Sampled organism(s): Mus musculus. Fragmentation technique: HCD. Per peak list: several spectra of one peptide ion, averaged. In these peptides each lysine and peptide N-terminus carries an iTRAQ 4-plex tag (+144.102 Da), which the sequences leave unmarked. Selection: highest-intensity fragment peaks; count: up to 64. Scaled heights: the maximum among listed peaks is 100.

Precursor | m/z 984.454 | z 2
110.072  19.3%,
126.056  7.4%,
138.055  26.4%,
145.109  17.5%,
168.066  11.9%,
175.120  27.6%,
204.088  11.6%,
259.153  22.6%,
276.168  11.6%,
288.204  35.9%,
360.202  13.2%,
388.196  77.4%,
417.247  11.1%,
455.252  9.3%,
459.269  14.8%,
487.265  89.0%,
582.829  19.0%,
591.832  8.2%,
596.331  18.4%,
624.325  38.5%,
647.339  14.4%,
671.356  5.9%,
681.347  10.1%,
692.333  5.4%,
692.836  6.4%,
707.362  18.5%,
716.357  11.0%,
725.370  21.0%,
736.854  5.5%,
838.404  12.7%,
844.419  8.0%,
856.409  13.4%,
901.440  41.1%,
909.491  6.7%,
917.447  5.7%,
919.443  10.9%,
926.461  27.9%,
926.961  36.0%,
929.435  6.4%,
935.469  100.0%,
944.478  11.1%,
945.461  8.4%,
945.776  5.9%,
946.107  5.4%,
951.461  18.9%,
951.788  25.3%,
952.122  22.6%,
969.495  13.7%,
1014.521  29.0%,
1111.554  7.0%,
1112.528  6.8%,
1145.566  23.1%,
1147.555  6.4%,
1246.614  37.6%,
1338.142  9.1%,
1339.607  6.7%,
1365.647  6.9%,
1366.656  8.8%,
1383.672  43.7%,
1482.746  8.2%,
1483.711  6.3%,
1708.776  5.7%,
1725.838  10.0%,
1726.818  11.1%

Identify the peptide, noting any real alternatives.
NEVHTMLGQS(+79.97)TEEIR (high)

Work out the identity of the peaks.
175.120: y1 +R
288.204: y2 +I
417.247: y3 +E
647.339: y5 +TE
259.153: b1 +N
388.196: b2 +E
487.265: b3 +V
624.325: b4 +H
725.370: b5 +T
856.409: b6 +M
969.495: b7 +L
716.357: y6-H3PO4
844.419: y7-H3PO4
901.440: y8-H3PO4
1014.521: y9-H3PO4
1145.566: y10-H3PO4
1246.614: y11-H3PO4
1383.672: y12-H3PO4
1482.746: y13-H3PO4
707.362: b5-H2O
838.404: b6-H2O
360.202: a2
459.269: a3
596.331: a4
935.469: precursor-H3PO4++
110.072: immonium H
145.109: tag ion

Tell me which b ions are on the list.
b1, b2, b3, b4, b5, b6 and b7.

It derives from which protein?
Apolipoprotein E (Apoe, P08226), residues 130 to 144.

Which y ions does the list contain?
y1, y2, y3 and y5.